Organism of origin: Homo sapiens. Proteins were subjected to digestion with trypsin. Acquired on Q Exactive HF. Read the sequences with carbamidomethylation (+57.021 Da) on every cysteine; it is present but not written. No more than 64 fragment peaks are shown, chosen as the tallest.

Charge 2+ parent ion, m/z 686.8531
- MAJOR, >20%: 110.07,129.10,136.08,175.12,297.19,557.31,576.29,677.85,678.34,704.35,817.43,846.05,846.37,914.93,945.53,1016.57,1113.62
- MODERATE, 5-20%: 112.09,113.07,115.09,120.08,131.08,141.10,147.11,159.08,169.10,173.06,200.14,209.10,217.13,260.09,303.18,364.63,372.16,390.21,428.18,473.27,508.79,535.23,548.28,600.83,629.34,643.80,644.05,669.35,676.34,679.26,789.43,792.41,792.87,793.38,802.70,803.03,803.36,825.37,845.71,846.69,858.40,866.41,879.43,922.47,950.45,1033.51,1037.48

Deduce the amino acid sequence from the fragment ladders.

With m/z 686.8531 and charge 2+, the precursor has a neutral mass of 1371.692 Da.

y ladder, starting at 19.018 for water plus a proton, read from the C-terminus:
y1 175.12: +156.10 = R
y2 303.18: +128.06 = Q
y3 390.21: +87.03 = S
y4 576.29: +186.08 = W
y5 704.35: +128.06 = Q
y6 817.43: +113.08 = L/I
y7 945.53: +128.10 = K
y8 1016.57: +71.04 = A
y9 1113.62: +97.05 = P
End of the y ladder to MH+: 259.08 = an unresolved gap

Series: b; read from: N-terminus; start: a proton (1.007):
b2 173.06: +172.05 = tentatively D + G, order unknown
b3 260.09: +87.03 = S
b5 428.18: +168.09 = tentatively A + P, order unknown
b7 669.35: +241.17 = tentatively K + L/I, order unknown

What the steps support is [172.05]SPAKLQWSQR; they leave the rest open. L is written for L/I.

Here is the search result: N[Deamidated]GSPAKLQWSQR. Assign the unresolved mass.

N[Deamidated]G weighs 172.048, for the gap of 172.05.
Calculated mass 1371.690 Da; observed 1371.692 Da.

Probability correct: 99%
Assigned peaks: 175.12: y1 | 303.18: y2 | 390.21: y3 | 576.29: y4 | 704.35: y5 | 817.43: y6 | 945.53: y7 | 473.27: y7^2 | 1016.57: y8 | 508.79: y8^2 | 1113.62: y9 | 557.31: y9^2 | 600.83: y10^2 | 629.34: y11^2 | 173.06: b2 | 260.09: b3 | 428.18: b5 | 669.35: b7 | 677.85: parent-H2O^2 | 678.34: parent-NH3^2 | 141.10: internal-PA-CO | 169.10: internal-PA | 200.14: internal-AK | 297.19: internal-PAK | 112.09: R-NH3 immonium